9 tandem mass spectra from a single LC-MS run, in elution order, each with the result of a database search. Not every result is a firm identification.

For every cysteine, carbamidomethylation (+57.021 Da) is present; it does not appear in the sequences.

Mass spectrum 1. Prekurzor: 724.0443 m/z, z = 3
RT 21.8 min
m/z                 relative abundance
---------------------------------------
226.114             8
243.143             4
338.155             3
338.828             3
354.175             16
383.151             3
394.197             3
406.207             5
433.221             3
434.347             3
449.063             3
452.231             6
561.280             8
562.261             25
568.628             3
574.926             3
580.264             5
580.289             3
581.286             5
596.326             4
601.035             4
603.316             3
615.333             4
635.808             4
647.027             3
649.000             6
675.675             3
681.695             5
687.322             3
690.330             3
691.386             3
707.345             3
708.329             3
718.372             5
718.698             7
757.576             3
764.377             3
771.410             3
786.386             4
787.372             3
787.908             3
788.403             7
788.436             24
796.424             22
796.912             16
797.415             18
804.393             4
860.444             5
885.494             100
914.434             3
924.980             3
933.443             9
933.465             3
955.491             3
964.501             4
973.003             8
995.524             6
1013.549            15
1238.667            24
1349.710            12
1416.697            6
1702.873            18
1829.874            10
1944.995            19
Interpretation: QPPQQPQQPQQPPYQKPR
Posterior probability: 99%
Elemental formula: C96H148N30O28
Peak labels: 354.175 int(PQQ), 433.221 b4-H2O+, 561.280 b5-H2O+, 562.261 b5-NH3+, 649.000 y16+++, 691.386 y5+, 707.345 int(PQQPQQ), 718.372 precursor-NH3+++, 771.410 y6-NH3+, 786.386 b7-H2O+, 787.372 b7-NH3+, 787.908 y13-NH3++, 788.436 y6+, 796.424 y13++, 804.393 b7+, 860.444 y14++, 885.494 y7+, 914.434 b8-H2O+, 964.501 y16-NH3++, 973.003 y16++, 1013.549 y8+, 1238.667 y10+, 1349.710 y11-NH3+, 1702.873 y14-NH3+, 1944.995 y16+

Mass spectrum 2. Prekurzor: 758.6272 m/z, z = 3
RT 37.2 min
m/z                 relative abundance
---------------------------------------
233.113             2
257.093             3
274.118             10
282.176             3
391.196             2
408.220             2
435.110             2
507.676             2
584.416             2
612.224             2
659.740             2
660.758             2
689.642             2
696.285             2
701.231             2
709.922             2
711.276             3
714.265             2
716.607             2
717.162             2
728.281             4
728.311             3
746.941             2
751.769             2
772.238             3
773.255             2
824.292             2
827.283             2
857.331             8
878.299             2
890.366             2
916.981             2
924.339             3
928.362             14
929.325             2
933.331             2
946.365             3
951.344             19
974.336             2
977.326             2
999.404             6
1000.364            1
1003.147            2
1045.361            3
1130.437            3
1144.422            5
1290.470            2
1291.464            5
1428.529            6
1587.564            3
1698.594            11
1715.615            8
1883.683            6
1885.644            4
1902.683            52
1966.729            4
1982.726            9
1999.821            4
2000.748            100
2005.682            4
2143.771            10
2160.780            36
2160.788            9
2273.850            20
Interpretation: LCVGEQCHCMAAECCNFK
Posterior probability: 99%
Elemental formula: C89H140N28O30S6
Peak labels: 274.118 b2+, 391.196 y3-NH3+, 408.220 y3+, 435.110 int(CCN), 714.265 y11++, 728.281 y5+, 857.331 y6+, 928.362 y7+, 951.344 y15++, 999.404 y8+, 1130.437 y9+, 1144.422 b9+, 1290.470 y10+, 1587.564 y12+, 1698.594 y13-NH3+, 1715.615 y13+, 1883.683 y15-H2O+, 1982.726 y16-H2O+, 2000.748 y16+, 2143.771 y17-NH3+, 2160.788 y17+, 2273.850 precursor+

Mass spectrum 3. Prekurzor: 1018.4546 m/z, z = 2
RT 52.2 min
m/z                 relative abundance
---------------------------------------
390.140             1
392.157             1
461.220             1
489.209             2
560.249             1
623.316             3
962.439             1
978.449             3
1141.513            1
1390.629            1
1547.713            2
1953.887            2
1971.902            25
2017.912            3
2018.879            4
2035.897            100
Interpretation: NM[+15.9949]QVASFTYSHMM[+15.9949]SLTR
Posterior probability: 85%
Runners-up: NM[+15.9949]QVASFTYSHM[+15.9949]MSLTR 5%
The fragments leave the site open.
Elemental formula: C85H134N24O28S3
Peak labels (first sequence): 390.140 b3+, 461.220 a4+, 489.209 b4+, 560.249 b5+, 623.316 y5+, 978.449 y8+, 1141.513 y9+, 2035.897 precursor+

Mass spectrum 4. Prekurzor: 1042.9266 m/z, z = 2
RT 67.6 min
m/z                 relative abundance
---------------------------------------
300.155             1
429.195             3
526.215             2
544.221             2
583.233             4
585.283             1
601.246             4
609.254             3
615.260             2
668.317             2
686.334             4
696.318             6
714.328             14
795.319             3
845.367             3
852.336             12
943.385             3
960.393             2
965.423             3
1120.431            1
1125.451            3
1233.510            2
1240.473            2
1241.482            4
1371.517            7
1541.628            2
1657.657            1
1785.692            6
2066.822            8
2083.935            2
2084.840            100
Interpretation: EAVEDGIMDCLGGEDEMSK
Posterior probability: 99%
Elemental formula: C82H133N21O36S3
Peak labels: 300.155 b3+, 429.195 b4+, 526.215 b5-H2O+, 544.221 b5+, 583.233 b6-H2O+, 601.246 b6+, 609.254 y5+, 686.334 a7+, 696.318 b7-H2O+, 714.328 b7+, 795.319 y7+, 845.367 b8+, 852.336 y8+, 960.393 b9+, 965.423 y9+, 1120.431 b10+, 1125.451 y10+, 1233.510 b11+, 1240.473 y11+, 1371.517 y12+, 1541.628 y14+, 1785.692 y16+, 2084.840 precursor+

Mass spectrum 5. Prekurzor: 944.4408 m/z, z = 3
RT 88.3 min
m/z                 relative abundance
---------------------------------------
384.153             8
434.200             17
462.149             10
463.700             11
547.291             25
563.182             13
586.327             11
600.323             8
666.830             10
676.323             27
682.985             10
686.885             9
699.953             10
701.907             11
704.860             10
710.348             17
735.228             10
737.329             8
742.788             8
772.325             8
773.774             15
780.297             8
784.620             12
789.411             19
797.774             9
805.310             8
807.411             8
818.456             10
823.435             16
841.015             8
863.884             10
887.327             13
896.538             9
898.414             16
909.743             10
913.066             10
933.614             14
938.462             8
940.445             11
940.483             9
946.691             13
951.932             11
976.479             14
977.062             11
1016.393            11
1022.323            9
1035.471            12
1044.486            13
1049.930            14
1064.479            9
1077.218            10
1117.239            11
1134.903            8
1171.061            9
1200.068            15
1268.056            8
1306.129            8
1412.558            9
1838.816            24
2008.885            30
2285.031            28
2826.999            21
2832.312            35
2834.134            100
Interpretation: AQSFIYIDPAQMTDSTSWLESQQGK
Posterior probability: 90%
Elemental formula: C124H187N31O43S
Peak labels: 434.200 b4+, 547.291 b5+, 676.323 y6+, 710.348 b6+, 789.411 y7+, 823.435 b7+, 938.462 b8+, 1838.816 b17-H2O+, 2008.885 y18+, 2285.031 b20+

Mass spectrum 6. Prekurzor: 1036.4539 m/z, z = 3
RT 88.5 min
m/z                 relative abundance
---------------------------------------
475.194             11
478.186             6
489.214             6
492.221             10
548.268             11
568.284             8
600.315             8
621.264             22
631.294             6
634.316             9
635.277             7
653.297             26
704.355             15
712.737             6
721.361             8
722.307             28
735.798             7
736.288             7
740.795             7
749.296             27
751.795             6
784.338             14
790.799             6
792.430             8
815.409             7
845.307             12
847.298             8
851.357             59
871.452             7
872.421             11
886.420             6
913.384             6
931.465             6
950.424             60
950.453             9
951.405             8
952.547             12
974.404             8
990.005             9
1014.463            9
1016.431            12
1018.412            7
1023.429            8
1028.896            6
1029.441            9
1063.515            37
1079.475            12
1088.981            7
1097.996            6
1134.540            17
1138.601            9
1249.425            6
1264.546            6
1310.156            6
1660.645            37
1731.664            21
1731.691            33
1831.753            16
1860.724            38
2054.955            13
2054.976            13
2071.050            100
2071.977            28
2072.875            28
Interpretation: ITSGYMMMTGM[+15.9949]NYYAELAIVETECNAK
Posterior probability: 80%
Runners-up: ITSGYMMM[+15.9949]TGMNYYAELAIVETECNAK 15%
The fragments leave the site open.
Peak labels (first sequence): 475.194 y4-NH3+, 492.221 y4+, 621.264 y5+, 635.277 b6-H2O+, 653.297 b6+, 722.307 y6+, 784.338 b7+, 851.357 y7+, 950.424 y8+, 1016.431 b9+, 1063.515 y9+, 1134.540 y10+, 1660.645 b14+, 1731.691 b15+, 1860.724 b16+

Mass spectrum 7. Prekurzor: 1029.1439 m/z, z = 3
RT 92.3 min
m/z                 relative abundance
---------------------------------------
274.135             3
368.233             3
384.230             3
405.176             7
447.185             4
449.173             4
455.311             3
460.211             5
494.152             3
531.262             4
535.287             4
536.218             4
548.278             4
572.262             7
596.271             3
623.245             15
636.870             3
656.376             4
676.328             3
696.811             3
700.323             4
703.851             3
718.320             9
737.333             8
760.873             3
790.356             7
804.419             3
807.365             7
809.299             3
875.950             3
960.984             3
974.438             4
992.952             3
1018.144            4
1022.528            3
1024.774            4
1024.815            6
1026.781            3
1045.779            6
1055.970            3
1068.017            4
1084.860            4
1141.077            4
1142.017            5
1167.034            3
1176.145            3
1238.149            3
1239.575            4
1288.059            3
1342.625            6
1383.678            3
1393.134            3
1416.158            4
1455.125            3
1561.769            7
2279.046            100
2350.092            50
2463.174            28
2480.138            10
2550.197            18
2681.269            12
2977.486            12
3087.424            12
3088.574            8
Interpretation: FEQMSIAPVVYNYCDEAAQIALHMER
Posterior probability: 90%
Elemental formula: C135H205N35O42S3
Peak labels: 405.176 b3+, 536.218 b4+, 572.262 y4+, 623.245 b5+, 718.320 b6-H2O+, 790.356 b7-NH3+, 807.365 b7+, 1167.034 y20-NH3++, 1383.678 y12+, 2279.046 y19+, 2350.092 y20+, 2463.174 y21+, 2550.197 y22+, 2681.269 y23+

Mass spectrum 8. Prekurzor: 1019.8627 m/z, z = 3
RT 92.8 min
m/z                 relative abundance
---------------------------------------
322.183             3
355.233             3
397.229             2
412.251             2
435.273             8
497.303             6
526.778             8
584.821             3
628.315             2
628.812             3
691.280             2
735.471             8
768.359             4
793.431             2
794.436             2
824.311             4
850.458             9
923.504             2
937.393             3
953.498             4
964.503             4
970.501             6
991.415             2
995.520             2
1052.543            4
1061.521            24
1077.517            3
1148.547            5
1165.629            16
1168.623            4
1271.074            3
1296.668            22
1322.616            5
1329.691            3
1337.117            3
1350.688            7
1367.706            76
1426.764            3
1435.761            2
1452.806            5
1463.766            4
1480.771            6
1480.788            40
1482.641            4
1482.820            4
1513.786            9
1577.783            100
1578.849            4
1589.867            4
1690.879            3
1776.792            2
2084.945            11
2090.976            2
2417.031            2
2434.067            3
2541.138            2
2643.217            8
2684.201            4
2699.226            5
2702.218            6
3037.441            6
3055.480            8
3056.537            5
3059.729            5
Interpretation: QRPTGDNIIGIMALPPVAYEEVQGITM[+15.9949]K
Posterior probability: 60%
Peak labels: 526.778 b10++, 995.520 b9+, 1052.543 b10+, 1165.629 b11+, 1296.668 b12+, 1350.688 b13-NH3+, 1367.706 b13+, 1463.766 b14-NH3+, 1480.788 b14+, 1513.786 y14-CH4SO+, 1577.783 y14+, 1690.879 y15+
Likely also present: GVVVGPILSQSSSDVFCDNENGPNFLFR, 3+, precursor 1018.83. Ions: 322.183 y2+, 355.233 b4+, 412.251 b5+, 435.273 y3+, 735.471 b8+, 793.431 y6+, 850.458 y7+, 964.503 y8+, 1322.616 y11+, 1482.641 y12+, 2090.976 b20+, 2643.217 y23+

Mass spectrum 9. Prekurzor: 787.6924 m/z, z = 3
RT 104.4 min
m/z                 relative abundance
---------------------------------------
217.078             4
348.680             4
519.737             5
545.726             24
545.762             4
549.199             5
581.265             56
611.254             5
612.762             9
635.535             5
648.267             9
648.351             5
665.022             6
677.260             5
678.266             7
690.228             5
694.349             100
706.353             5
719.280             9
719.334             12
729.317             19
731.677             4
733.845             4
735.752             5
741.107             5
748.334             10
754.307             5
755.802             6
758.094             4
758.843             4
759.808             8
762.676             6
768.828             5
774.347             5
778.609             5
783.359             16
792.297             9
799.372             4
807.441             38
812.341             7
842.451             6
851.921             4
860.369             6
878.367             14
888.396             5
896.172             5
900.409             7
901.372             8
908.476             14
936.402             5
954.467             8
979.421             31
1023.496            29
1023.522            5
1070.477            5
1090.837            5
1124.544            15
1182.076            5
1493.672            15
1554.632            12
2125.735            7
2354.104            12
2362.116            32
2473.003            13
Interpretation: VTECGTVMTEETDTIIYENR
Posterior probability: 90%
Elemental formula: C97H157N25O39S2
Peak labels: 581.265 y4+, 648.267 b6+, 694.349 y5+, 729.317 b7-H2O+, 733.845 y12-NH3++, 799.372 y13-NH3++, 807.441 y6+, 860.369 b8-H2O+, 878.367 b8+, 908.476 y7+, 979.421 b9+, 1023.522 y8+, 1124.544 y9+, 1554.632 b14+

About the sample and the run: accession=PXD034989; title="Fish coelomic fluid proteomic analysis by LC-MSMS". Protease used: trypsin. Tandem mass spectra were obtained on timsTOF Pro.